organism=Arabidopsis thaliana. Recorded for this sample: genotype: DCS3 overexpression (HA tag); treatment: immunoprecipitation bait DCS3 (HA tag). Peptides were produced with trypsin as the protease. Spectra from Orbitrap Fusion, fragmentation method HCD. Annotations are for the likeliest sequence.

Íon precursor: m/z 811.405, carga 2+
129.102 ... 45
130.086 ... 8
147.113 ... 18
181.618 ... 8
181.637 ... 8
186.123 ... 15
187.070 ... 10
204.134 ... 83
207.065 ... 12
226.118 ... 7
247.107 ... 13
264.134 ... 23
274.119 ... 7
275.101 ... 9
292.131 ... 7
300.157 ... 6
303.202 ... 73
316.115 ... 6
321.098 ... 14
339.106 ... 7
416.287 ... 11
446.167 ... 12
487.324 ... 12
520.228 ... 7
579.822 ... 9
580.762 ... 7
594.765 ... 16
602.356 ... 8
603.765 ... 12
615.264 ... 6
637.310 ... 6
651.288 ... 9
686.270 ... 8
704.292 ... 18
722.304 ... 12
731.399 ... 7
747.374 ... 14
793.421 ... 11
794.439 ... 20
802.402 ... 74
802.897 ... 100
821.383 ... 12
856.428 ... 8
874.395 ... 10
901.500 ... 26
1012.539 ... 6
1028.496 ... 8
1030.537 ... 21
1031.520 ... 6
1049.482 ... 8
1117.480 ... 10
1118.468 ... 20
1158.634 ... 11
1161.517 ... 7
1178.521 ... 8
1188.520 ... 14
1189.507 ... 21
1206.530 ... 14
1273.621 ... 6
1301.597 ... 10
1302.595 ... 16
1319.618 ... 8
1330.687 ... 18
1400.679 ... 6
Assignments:
- 802.897: prec-NH3++
- 204.134: y2
- 802.402: prec-H2O++
- 303.202: y3
- 129.102: y1-H2O
- 901.500: y9
- 264.134: a2
- 1189.507: b11-NH3
- 1030.537: y10
- 1118.468: b10-NH3
- 1330.687: y13
- 704.292: b6-NH3
- 147.113: y1
- 594.765: b11-H2O++
- 1302.595: b12-NH3
- 186.123: y2-H2O
- 1206.530: b11
- 1188.520: b11-H2O
- 747.374: y14++
- 446.167: b4-H2O
- 603.765: b11++
- 487.324: y5
- 416.287: y4
- 1158.634: y11
- 1301.597: b12-H2O
- 187.070: int(EG)
- 874.395: b8-NH3
- 1117.480: b10-H2O
- 275.101: b2-NH3
- 579.822: y11++
- 130.086: y1-NH3
- 1319.618: b12
- 602.356: y6
- 274.119: b2-H2O
- 731.399: y7
- 292.131: b2
- 316.115: int(EDA)
- 1012.539: y10-H2O
- 300.157: int(EGI)
- 1400.679: b13-H2O
Candidate peptides:
- QYGDKEGIEDAIVGK 99%
PTMs: none
Monoisotopic mass: 1620.7995 Da
Share of listed intensity explained: 79%
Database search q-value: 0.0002
Order taken from the database: G3-D4, G7-I8